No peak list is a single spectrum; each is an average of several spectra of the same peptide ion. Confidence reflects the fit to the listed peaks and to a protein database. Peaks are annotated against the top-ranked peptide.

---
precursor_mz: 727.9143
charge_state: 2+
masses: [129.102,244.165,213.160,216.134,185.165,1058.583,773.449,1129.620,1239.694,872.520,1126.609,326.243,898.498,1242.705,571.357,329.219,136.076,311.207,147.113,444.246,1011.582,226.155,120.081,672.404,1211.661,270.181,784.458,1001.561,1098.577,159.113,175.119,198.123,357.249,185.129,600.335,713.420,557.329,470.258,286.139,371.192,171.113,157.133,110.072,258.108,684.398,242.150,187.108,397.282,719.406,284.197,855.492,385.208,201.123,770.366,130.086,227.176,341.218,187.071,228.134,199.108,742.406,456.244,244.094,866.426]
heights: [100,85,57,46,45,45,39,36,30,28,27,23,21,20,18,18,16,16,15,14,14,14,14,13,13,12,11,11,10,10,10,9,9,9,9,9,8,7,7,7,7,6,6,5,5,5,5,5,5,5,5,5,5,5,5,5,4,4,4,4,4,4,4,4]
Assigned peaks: 147.113 is y1 +K, 244.165 is y2 +P, 357.249 is y3 +L, 600.335 is y5 +NE, 713.420 is y6 +L, 784.458 is y7 +A, 898.498 is y8 +N, 1011.582 is y9 +L, 1126.609 is y10 +D, 1239.694 is y11 +L, 684.398 is y12++ +K, 216.134 is b2 +SK, 329.219 is b3 +L, 444.246 is b4 +D, 557.329 is b5 +L, 742.406 is b7 +NA, 855.492 is b8 +L, 1098.577 is b10 +NE, 1211.661 is b11 +L, 129.102 is y1-H2O, 130.086 is y1-NH3, 226.155 is y2-H2O, 198.123 is b2-H2O, 199.108 is b2-NH3, 311.207 is b3-H2O, 719.406 is p-NH3++, 456.244 is internal-LDLN, 470.258 is internal-LNEL
Plausible peptides:
- SKLDLNALNELPK: 0.99
Modified residues: none
Chemical formula: C64H111N17O21
Explained intensity: 51%
Backbone bonds with an ion: 11 of 12
Protein: Phosphoadenosine 5'-phosphosulfate reductase (cysH, P17854)
Residues: 2-14
Taxon: Escherichia coli
Order not shown by the fragments: N9-E10

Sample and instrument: The analysed material came from Escherichia coli. Precursor fragmentation: HCD.